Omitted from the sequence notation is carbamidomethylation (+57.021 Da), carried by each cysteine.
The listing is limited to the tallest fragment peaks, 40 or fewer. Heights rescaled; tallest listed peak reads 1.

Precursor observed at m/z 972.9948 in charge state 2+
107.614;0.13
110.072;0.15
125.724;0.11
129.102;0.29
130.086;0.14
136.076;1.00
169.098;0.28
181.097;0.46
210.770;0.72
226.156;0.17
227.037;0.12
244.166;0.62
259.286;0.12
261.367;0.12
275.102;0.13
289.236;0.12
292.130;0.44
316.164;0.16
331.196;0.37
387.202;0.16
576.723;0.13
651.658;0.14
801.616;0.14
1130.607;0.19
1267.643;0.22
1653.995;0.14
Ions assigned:
110.07  Imm-H
129.10  y1-H2O+
130.09  y1-NH3+
136.08  Imm-Y
169.10  internal PA
226.16  y2-H2O+
244.17  y2+
275.10  b2-NH3+
292.13  b2+
316.16  internal PAF
331.20  y3+
387.20  internal PAFA
1130.61  y11+
Shortlist:
1) YQPAFAHGTELNTAISPK [fairly high, 90%]
Molecular formula: C88H133N23O27
Error: +0.5 ppm
Bond coverage: 4 of 17
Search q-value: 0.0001
Order not shown by the fragments: Y1-Q2, P3-H7, G8-I15, P17-K18

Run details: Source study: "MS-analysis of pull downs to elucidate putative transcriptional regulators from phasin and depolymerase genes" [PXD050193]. Sampled organism(s): Cupriavidus necator H16. Recorded for this sample: strain: Re2058/pCB113 (derived from H16); material: promoter pull-down eluate from crude protein extract; medium: mineral salts medium with canola oil and urea; treatment: promoter DNA pull-down. Digestion was done with trypsin. Instrument for these spectra: Q Exactive HF. Peaks come from MaxQuant's processed lists, in which most multiply charged fragments are given as 1+.